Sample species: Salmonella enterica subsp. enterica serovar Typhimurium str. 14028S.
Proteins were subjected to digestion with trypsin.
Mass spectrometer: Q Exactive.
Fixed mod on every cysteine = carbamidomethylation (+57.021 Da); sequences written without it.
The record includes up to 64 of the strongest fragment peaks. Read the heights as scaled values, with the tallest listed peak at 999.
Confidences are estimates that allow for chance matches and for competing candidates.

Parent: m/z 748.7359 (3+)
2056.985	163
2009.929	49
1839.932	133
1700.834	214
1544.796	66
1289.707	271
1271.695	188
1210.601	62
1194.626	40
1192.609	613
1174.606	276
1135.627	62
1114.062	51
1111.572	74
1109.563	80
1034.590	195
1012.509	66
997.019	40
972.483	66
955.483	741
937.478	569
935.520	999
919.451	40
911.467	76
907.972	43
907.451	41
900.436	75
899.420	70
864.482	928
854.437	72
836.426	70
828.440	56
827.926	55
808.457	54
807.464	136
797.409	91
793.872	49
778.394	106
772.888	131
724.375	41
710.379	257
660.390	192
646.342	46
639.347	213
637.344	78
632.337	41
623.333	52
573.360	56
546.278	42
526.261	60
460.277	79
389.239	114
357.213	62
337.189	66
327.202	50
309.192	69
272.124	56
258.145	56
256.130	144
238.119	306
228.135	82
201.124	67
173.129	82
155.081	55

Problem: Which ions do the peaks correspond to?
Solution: y3 +LEK at 389.239, y4 +A at 460.277, y5 +L at 573.360, y6 +S at 660.390, y7 +F at 807.464, y8 +G at 864.482, y9 +A at 935.520, y10 +V at 1034.590, y11 +T at 1135.627, y13 +PG at 1289.707, b2 +SL at 201.124, b5 +TSH at 526.261, b6 +L at 639.347, b7 +A at 710.379, b8 +S at 797.409, b9 +G at 854.437, b10 +T at 955.483, b12 +PG at 1109.563, b13 +T at 1210.601, b18(2+) at 836.426, y2-H2O at 258.145, y13-H2O at 1271.695, b10-H2O at 937.478, b12-H2O(2+) at 546.278, b13-H2O at 1192.609, b14-H2O(2+) at 646.342, a2 at 173.129, internal-PG at 155.081, internal-VAG at 228.135, internal-GTP-H2O at 238.119, internal-GTP at 256.130

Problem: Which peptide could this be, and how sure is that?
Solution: {"SLTSHLASGTPGTVAGFSLALEK": "99%"}

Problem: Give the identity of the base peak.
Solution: For m/z 935.520, the assignment is y9: the last 9 residues (AGFSLALEK), charge 1+.

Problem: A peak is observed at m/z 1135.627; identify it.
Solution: The identity of the m/z 1135.627 peak is y11: the last 11 residues (TVAGFSLALEK), charge 1+.

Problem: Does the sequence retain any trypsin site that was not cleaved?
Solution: None.

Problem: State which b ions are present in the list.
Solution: b2, b5, b6, b7, b8, b9, b10, b12, b13 and b18.